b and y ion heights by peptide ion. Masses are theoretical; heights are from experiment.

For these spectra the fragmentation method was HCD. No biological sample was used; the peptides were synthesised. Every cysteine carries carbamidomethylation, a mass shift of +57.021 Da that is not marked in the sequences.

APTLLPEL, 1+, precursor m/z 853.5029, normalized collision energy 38
169.097 47 b2
270.145 100 b3
358.197 46 y3
383.229 55 b4

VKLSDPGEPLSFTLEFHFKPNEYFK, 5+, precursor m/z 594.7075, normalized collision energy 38
147.113 73 y1
228.171 26 b2
294.181 53 y2
349.198 11 b7++
457.245 25 y3
543.314 53 b5
586.287 14 y4
605.306 24 y9++
678.840 15 y10++
697.388 50 b7
743.362 33 y11++
797.383 100 y6
799.904 28 y12++
826.430 44 b8
850.428 47 y13++
925.478 40 y7
967.478 26 y15++
1072.546 30 y8
1209.605 15 y9

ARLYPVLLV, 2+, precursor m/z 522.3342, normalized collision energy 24
118.086 7 y1
231.170 30 y2
301.176 4 b5++
344.254 2 y3
350.711 3 b6++
407.253 27 b7++
463.795 23 b8++
504.293 4 b4
540.376 2 y5
700.414 28 b6
813.498 100 b7
926.582 19 b8

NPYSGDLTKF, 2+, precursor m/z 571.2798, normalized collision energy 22
166.086 27 y1
212.103 18 b2
294.181 22 y2
375.166 22 b3
395.229 12 y3
462.198 11 b4
465.732 24 y8++
488.740 13 b9++
508.313 11 y4
514.258 100 y9++
519.220 1 b5
623.340 5 y5
634.247 5 b6
680.361 32 y6
747.331 8 b7
767.393 55 y7
848.378 24 b8
930.457 37 y8
976.473 8 b9
1027.510 3 y9

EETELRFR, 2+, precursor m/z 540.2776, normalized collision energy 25
175.119 25 y1
259.092 12 b2
296.190 40 y4++
322.187 18 y2
411.235 100 y6++
475.756 94 y7++
489.183 3 b4
591.373 13 y4
758.368 5 b6
821.463 4 y6
905.436 18 b7

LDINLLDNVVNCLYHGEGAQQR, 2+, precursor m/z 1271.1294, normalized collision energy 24
175.119 22 y1
431.236 9 y3
456.245 12 b4
559.295 31 y5
569.329 22 b5
682.413 11 b6
688.337 7 y6
745.359 93 y7
797.440 32 b7
872.913 58 y15++
882.418 70 y8
930.426 7 y16++
1010.552 20 b9
1043.510 11 y18++
1045.481 38 y9
1100.532 14 y19++
1109.620 19 b10
1157.074 100 y20++
1158.565 14 y10
1318.596 9 y11
1383.694 11 b12
1432.639 35 y12
1496.778 8 b13
1531.707 42 y13
1630.775 11 y14
1744.818 22 y15
1796.900 21 b15
1859.845 22 y16
1982.964 10 b17

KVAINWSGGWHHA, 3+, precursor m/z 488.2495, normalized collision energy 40
182.590 1 y3++
227.114 100 y2
228.171 6 b2
275.630 5 y4++
299.208 15 b3
304.140 10 y5++
332.651 11 y6++
364.173 53 y3
376.167 4 y7++
412.292 16 b4
457.248 3 b9++
526.228 4 y9++
526.335 17 b5
550.252 5 y4
607.274 8 y5
618.289 2 y11++
664.295 37 y6
712.414 4 b6
751.327 26 y7
937.406 3 y8

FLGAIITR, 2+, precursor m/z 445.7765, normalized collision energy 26
175.119 1 y1
251.671 1 y4++
261.160 18 b2
276.167 2 y2
315.700 1 y6++
318.181 5 b3
372.242 2 y7++
502.335 10 y4
573.372 5 y5
615.386 1 b6
630.393 100 y6
743.477 8 y7